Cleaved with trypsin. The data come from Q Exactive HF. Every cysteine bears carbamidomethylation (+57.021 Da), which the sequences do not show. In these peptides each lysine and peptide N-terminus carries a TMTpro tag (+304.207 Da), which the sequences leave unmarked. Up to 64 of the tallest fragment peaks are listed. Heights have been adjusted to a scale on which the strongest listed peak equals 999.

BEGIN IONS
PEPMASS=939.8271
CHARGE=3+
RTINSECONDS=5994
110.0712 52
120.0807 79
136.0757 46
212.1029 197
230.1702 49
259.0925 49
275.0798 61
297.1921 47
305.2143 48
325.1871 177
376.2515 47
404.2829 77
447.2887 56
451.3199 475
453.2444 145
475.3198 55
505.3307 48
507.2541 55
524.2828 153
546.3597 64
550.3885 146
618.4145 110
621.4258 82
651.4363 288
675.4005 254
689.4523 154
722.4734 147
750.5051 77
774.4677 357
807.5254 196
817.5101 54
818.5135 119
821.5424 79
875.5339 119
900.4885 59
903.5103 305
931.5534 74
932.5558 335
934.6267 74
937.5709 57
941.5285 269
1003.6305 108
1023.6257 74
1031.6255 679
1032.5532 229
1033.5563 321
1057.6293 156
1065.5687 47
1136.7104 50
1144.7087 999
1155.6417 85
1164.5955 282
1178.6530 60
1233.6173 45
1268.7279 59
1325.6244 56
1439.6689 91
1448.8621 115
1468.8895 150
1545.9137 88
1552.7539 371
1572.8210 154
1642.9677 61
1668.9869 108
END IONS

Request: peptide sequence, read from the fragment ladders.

Since the precursor at m/z 939.8271 has charge 3+, its neutral mass is 2816.459 Da.

y series, C-terminal end first, starting from the mass of water plus a proton (19.018):
y1 451.3199: +432.3021 = K(+304.21)
y2 550.3885: +99.0686 = V
y3 651.4363: +101.0478 = T
y4 750.5051: +99.0688 = V
y5 807.5254: +57.0203 = G
End of the y ladder to MH+: 2009.94 = a stretch that the mass alone does not identify

Series: b; read from: N-terminus; start: a proton (1.007):
b1 376.2515: +375.2442 = A with the terminal +304.21
b2 475.3198: +99.0683 = V
b3 546.3597: +71.0399 = A
b4 675.4005: +129.0408 = E
b5 774.4677: +99.0672 = V
b6 903.5103: +129.0426 = E
b7 1032.5532: +129.0429 = E

The complement of y 807.5254 lies 978.40 from b 1032.5532: a stretch that the mass alone does not identify

Together the steps give AVAEVEE{978.40}GVTVK, with each open stretch written as its mass.

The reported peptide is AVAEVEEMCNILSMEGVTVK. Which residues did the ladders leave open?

The gap of 978.40 is MC(cam)NILSME, calculated 978.397.
The whole peptide comes to 2816.462 Da, against 2816.459 measured.

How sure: 0.99
Peak assignments: 305.21 is whole tag; 376.25 is b1; 451.32 is y1; 475.32 is b2; 546.36 is b3; 550.39 is y2; 651.44 is y3; 675.40 is b4; 750.51 is y4; 774.47 is b5; 807.53 is y5; 903.51 is b6; 1032.55 is b7